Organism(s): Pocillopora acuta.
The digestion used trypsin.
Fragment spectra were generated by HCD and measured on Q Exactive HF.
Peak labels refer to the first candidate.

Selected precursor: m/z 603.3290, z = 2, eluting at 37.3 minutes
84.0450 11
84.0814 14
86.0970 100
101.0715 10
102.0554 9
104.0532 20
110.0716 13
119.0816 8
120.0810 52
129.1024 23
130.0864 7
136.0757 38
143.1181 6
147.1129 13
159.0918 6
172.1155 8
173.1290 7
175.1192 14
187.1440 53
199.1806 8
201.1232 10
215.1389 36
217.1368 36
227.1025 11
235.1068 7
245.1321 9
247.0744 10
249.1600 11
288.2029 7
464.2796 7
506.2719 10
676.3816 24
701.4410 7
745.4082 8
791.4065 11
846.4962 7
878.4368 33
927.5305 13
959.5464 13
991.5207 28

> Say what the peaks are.
immonium L/I: 86.0970
immonium F: 120.0810
int. LS-CO: 173.1290
y1: 175.1192
a2: 187.1440
int. LS: 201.1232
b2: 215.1389
int. FS: 235.1068
y4: 506.2719
y6: 676.3816
y7: 791.4065
y8: 878.4368
y9: 991.5207

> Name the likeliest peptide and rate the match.
TLLSDGIFSPR
Est. probability: 0.99

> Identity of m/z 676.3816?
Identity of m/z 676.3816: y6 - the last 6 residues (GIFSPR), charge 1+.

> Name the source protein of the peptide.
Uncharacterized protein (pdam_00000116, A0A3M6UYE5, Pocillopora damicornis), residues 2643 to 2653 (not unique: other genes encoding it, 1).

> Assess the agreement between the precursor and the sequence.
m/z (calc) = 603.3299; error = -1.4 ppm.

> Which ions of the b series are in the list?
b2.